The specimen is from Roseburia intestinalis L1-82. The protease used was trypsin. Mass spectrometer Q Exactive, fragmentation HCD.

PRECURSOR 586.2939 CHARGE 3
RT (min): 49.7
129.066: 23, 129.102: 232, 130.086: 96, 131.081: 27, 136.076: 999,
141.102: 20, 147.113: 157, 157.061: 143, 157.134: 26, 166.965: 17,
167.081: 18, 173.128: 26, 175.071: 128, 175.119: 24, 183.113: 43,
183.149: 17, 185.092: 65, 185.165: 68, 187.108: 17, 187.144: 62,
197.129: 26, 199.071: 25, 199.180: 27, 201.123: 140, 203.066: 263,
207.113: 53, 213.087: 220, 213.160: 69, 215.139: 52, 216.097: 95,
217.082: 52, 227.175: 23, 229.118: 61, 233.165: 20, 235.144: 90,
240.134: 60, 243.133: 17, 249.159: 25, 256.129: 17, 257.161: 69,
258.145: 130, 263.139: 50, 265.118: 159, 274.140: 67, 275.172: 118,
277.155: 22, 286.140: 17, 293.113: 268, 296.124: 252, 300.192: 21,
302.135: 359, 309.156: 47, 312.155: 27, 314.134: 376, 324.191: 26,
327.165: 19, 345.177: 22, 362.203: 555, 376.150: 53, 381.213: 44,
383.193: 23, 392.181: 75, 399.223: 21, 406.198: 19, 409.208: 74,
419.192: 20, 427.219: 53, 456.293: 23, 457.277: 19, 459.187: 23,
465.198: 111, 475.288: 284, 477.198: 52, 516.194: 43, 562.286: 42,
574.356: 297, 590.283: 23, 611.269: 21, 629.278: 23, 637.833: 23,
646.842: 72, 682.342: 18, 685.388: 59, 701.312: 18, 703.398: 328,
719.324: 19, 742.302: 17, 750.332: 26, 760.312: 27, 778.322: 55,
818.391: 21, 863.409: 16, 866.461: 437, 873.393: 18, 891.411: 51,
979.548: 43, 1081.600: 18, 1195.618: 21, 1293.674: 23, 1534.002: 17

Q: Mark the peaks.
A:
147.11 y1
275.17 y2
362.20 y3
475.29 y4
574.36 y5
703.40 y6
866.46 y7
979.55 y8
1195.62 y10
646.84 y11 2+
203.07 b2
302.14 b3
465.20 b4
778.32 b7
891.41 b8
129.10 y1-H2O
130.09 y1-NH3
257.16 y2-H2O
258.15 y2-NH3
345.18 y3-NH3
457.28 y4-H2O
685.39 y6-H2O
637.83 y11-H2O 2+
760.31 b7-H2O
873.39 b8-H2O
175.07 a2
274.14 a3
750.33 a7
863.41 a8
173.13 int LS-CO
183.11 int LS-H2O
185.09 int PD-CO
185.17 int VL-CO
187.14 int TL-CO
197.13 int TL-H2O
199.07 int DT-H2O
201.12 int LS
213.09 int PD
213.16 int VL
215.14 int TL
216.10 int SQ
217.08 int DT
229.12 int EV
235.14 int VY-CO
249.16 int LY-CO
263.14 int VY
265.12 int YE-CO
277.16 int LY
293.11 int YE
296.12 int PDT-H2O
300.19 int VLS
314.13 int PDT
376.15 int YPD
392.18 int YEV
406.20 int LYE
427.22 int PDTL
477.20 int YPDT
590.28 int PDTLY
719.32 int PDTLYE
136.08 Imm-Y

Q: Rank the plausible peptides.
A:
#1 SDVYPDTLYEVLSQK (almost certain)